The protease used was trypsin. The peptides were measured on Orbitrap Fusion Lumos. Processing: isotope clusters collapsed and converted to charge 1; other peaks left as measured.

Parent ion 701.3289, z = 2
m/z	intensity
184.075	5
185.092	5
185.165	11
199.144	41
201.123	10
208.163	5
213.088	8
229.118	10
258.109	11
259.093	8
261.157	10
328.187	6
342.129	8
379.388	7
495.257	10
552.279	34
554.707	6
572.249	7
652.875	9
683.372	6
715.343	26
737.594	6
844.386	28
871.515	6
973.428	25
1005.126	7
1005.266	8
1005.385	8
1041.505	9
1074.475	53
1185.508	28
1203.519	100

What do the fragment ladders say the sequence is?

The precursor m/z of 701.3289 at charge 2+ translates to a neutral mass of 1400.643 Da.

Reading the y ions from the C-terminus, with water plus a proton (19.018) as the start:
y2 261.157: +242.139 = perhaps E + L/I, or K + N (order unknown)
y4 495.257: +234.100 = perhaps A + Y, or F + S, or H + P (order unknown)
y5 552.279: +57.022 = G
y6 715.343: +163.064 = Y
y7 844.386: +129.043 = E
y8 973.428: +129.042 = E
y9 1074.475: +101.047 = T
y10 1203.519: +129.044 = E
MH+ minus the last y ion: 198.13 = a mass that would fit V + V

Stepping through the b ions from the N-terminus, beginning from a proton (1.007):
b2 199.144: +198.137 = a mass that would fit V + V
b3 328.187: +129.043 = E

That gives (198.137 Da)ETEEYG(234.100 Da)(242.139 Da); these steps do not settle the rest.

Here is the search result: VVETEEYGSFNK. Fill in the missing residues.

VV weighs 198.137, for the gap of 198.137.
SF weighs 234.100, for the gap of 234.100.
NK weighs 242.138, for the gap of 242.139.
Its calculated mass is 1400.646 Da, and the precursor gives 1400.643.

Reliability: confident
Fragment assignments:
b2: 199.144
internal VE-CO: 201.123
internal VE: 229.118
internal EE: 259.093
y2: 261.157
b3: 328.187
y4: 495.257
y5: 552.279
y6: 715.343
y7: 844.386
y8: 973.428
y9: 1074.475
y10-H2O: 1185.508
y10: 1203.519